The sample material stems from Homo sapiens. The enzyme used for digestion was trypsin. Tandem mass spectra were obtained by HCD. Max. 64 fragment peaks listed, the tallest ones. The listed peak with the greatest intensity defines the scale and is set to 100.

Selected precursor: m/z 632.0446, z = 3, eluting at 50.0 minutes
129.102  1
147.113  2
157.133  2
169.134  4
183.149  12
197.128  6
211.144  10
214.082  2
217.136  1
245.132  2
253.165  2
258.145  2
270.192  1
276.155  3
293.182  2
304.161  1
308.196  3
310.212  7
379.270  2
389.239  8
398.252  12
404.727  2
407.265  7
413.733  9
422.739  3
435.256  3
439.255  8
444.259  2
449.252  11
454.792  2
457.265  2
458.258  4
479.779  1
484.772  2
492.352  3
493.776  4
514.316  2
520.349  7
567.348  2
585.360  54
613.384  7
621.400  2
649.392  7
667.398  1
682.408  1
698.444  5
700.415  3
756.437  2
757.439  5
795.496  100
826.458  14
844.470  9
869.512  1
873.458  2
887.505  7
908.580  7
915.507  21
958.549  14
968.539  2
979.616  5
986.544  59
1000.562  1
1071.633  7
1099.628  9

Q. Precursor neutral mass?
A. 1893.112 Da, found by subtracting 1.00728 from the m/z and multiplying the difference by 3.

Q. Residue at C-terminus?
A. K = lysine.

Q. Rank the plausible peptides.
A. IRLMVSGSAALPLPVLEK (firm, 99%)

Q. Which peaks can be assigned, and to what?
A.
129.10	y1-H2O
147.11	y1
169.13	internal PV-CO
183.15	internal LP-CO
197.13	internal PV
211.14	internal LP
217.14	internal LM-CO
245.13	internal LM
253.17	b2-NH3
258.15	y2-H2O
270.19	b2
276.16	y2
293.18	y5^2
308.20	internal PLP
310.21	internal LPV
389.24	y3
398.25	y7^2
407.27	internal PLPV
413.73	b8-H2O^2
422.74	b8^2
439.26	internal PVLE
449.25	b9-H2O^2
454.79	y8^2
458.26	b9^2
484.77	b10-H2O^2
493.78	b10^2
514.32	b4
520.35	internal PLPVL
567.35	y5-H2O
585.36	y5
613.38	b5
649.39	internal PLPVLE
682.41	b6-H2O
698.44	y6
700.42	b6
757.44	b7
795.50	y7
826.46	b8-H2O
844.47	b8
908.58	y8
915.51	b9
958.55	a10
968.54	b10-H2O
979.62	y9
986.54	b10
1071.63	a11
1099.63	b11

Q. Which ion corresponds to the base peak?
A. m/z 795.496: y7, the last 7 residues (PLPVLEK), charge 1+.

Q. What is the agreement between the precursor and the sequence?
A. The calculated m/z comes out at 632.0447, for an error of -0.1 ppm.